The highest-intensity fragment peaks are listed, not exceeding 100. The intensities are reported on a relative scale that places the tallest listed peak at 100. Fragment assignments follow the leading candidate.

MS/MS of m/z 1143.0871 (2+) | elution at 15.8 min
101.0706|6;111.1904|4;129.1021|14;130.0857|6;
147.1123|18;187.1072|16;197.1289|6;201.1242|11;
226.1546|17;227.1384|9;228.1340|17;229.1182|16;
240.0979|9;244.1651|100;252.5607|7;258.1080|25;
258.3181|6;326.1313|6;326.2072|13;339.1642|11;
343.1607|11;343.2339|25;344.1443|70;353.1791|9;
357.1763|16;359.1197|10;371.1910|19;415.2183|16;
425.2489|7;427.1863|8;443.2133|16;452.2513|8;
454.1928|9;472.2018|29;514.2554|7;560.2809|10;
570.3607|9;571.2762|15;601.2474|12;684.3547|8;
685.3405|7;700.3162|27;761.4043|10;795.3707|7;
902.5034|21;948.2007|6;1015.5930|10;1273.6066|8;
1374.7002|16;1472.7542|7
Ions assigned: 101.07 = Q immonium, 129.10 = y1-H2O, 130.09 = y1-NH3, 147.11 = y1, 197.13 = int. VP, 201.12 = a2, 226.15 = y2-H2O, 227.14 = y2-NH3, 228.13 = int. VQ, 229.12 = b2, 240.10 = int. QE-H2O, 244.17 = y2, 258.11 = int. QE, 326.13 = b3-H2O, 326.21 = y3-NH3, 339.16 = int. VQE-H2O, 343.16 = int. DVQ, 343.23 = y3, 344.14 = b3, 353.18 = int. QEL-H2O, 357.18 = int. VQE, 359.12 = int. DNE, 371.19 = int. QEL, 415.22 = a4, 443.21 = b4, 472.20 = int. EDVQ, 570.36 = y5, 571.28 = b5, 700.32 = b6, 902.50 = y8, 1015.59 = y9
Putative peptide: VEDVQELVDNELGFQQVVPK
Certainty: firm
Other contenders: -
Monoisotopic mass: 2284.1587 Da
Precursor error: +0.4 ppm
Explained intensity: 78%
Precursor neutral mass: 2284.160 Da

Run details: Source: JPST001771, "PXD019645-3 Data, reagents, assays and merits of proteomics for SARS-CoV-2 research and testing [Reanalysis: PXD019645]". Sample conditions: material: cells. Protein cleavage by trypsin. Recorded on Orbitrap Fusion Lumos.